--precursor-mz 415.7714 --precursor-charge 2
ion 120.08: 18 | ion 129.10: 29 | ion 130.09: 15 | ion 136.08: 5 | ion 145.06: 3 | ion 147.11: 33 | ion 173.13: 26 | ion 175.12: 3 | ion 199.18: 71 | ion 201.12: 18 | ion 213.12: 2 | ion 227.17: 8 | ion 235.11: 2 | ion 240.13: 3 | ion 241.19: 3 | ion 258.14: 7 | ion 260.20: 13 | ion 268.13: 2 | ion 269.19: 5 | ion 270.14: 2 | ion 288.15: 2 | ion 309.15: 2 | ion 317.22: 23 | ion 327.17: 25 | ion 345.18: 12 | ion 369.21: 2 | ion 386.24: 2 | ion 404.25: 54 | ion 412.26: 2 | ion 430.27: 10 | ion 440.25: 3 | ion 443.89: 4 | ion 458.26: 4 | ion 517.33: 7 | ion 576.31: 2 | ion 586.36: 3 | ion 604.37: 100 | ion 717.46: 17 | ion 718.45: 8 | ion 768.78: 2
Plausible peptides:
* IISLSGLK (99%)
Mods: none
Molecular formula: C38H71N9O11
Calculated mass: 829.5273 Da
Precursor mass error: +1.1 ppm
Backbone bonds with an ion: 7 of 7
Source protein: DUF4912 domain-containing protein (FUT82_06125, A0A0B7GQR7)
Residues: 190-197
Precursor neutral mass: 829.528 Da
Ion assignments: 147.11 [y1] | 260.20 [y2] | 317.22 [y3] | 404.25 [y4] | 517.33 [y5] | 604.37 [y6] | 717.46 [y7] | 227.17 [b2] | 129.10 [y1-H2O] | 130.09 [y1-NH3] | 386.24 [y4-H2O] | 586.36 [y6-H2O] | 199.18 [a2] | 145.06 [SG internal] | 173.13 [IS-CO internal] | 201.12 [IS internal] | 240.13 [LSG-H2O internal] | 258.14 [LSG internal] | 345.18 [SLSG internal]

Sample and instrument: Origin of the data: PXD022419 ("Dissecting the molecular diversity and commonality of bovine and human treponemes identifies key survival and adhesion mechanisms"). Recorded for this sample: material: cell pellet. Digestion enzyme: trypsin. Acquisition was done on Q Exactive.